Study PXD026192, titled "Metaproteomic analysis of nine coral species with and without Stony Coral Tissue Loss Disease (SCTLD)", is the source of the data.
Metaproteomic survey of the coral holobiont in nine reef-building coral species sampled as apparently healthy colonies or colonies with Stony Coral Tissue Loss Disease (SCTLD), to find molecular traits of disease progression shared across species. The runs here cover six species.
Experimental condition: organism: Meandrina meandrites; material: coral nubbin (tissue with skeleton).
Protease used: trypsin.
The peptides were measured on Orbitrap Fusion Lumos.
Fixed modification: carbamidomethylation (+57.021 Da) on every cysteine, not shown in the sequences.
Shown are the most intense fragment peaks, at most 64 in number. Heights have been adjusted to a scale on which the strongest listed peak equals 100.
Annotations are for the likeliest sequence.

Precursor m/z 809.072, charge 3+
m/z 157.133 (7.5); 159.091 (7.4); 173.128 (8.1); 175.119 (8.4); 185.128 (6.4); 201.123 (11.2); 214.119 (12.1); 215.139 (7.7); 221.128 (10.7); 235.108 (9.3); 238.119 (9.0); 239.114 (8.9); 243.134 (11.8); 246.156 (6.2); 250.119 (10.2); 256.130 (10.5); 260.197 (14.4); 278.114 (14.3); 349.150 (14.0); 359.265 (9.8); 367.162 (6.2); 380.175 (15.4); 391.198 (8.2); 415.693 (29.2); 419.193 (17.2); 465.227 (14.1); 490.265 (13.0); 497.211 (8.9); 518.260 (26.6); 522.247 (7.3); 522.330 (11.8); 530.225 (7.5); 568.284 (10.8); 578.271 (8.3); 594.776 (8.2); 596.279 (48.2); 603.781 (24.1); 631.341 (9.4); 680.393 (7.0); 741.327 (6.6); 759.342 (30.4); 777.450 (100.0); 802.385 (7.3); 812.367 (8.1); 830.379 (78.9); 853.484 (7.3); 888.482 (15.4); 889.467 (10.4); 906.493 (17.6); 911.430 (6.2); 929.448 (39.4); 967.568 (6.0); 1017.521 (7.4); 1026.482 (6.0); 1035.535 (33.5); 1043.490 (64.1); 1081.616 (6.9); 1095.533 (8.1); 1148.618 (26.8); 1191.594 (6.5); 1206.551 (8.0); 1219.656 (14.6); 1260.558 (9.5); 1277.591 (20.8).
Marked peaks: 260.197 = y(2) +LK, 777.450 = y(7), 906.493 = y(8) +E, 1035.535 = y(9) +E, 1148.618 = y(10) +L, 1219.656 = y(11) +A, 239.114 = b(2) +HT, 497.211 = b(5) +GSN, 596.279 = b(6) +V, 759.342 = b(7) +Y, 380.175 = b(7)²⁺, 830.379 = b(8) +A, 415.693 = b(8)²⁺, 929.448 = b(9) +V, 465.227 = b(9)²⁺, 1043.490 = b(10) +N, 522.247 = b(10)²⁺, 1206.551 = b(11) +Y, 603.781 = b(11)²⁺, 1277.591 = b(12) +A, 888.482 = y(8)-H2O, 889.467 = y(8)-NH3, 1017.521 = y(9)-H2O, 578.271 = b(6)-H2O, 741.327 = b(7)-H2O, 812.367 = b(8)-H2O, 911.430 = b(9)-H2O, 594.776 = b(11)-H2O²⁺, 1260.558 = b(12)-NH3, 568.284 = a(6), 802.385 = a(8), 157.133 = AL-CO internal, 185.128 = AL internal, 214.119 = NV internal, 215.139 = LE-CO internal, 235.108 = YA internal, 243.134 = LE internal, 250.119 = NY-CO internal, 278.114 = NY internal, 349.150 = NYA internal, 518.260 = P[+15.9949]GAYI internal, 631.341 = P[+15.9949]GAYIL internal
Plausible peptides:
#1 HTGSNVYAVNYALEEP[+15.9949]GAYILK (confidence 0.45)
#2 another sequence or form (confidence 0.55)